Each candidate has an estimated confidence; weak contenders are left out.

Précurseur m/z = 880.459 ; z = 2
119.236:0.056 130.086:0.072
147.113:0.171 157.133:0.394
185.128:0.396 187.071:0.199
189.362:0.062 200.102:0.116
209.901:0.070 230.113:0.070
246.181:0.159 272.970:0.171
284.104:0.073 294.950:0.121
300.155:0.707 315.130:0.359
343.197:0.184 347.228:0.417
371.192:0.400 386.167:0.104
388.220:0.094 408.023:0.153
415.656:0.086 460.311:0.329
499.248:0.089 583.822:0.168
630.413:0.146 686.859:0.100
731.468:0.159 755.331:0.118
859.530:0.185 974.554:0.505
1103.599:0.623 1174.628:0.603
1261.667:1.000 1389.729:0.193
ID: ALDAQSAEDQTGLLTVK (confidence 99%)
Mods: none; Calculated mass: 1758.9000 Da; Cleavages seen: 14 of 16; Taxon: Homo sapiens; Precursor neutral mass: 1758.903 Da; Order not fixed by the main ion series: A1-L2, G12-L13
Fragment annotation: 130.086 -> y1-NH3 | 147.113 -> y1 | 157.133 -> a2 | 185.128 -> b2 | 187.071 -> internal-DA | 200.102 -> internal-AQ | 230.113 -> internal-QT | 246.181 -> y2 | 300.155 -> b3 | 315.130 -> internal-DAQ | 343.197 -> a4 | 347.228 -> y3 | 371.192 -> b4 | 460.311 -> y4 | 499.248 -> b5 | 630.413 -> y6 | 686.859 -> y13-NH3++ | 731.468 -> y7 | 859.530 -> y8 | 974.554 -> y9 | 1103.599 -> y10 | 1174.628 -> y11 | 1261.667 -> y12 | 1389.729 -> y13

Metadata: Source organism: Homo sapiens. Dissociation method: HCD.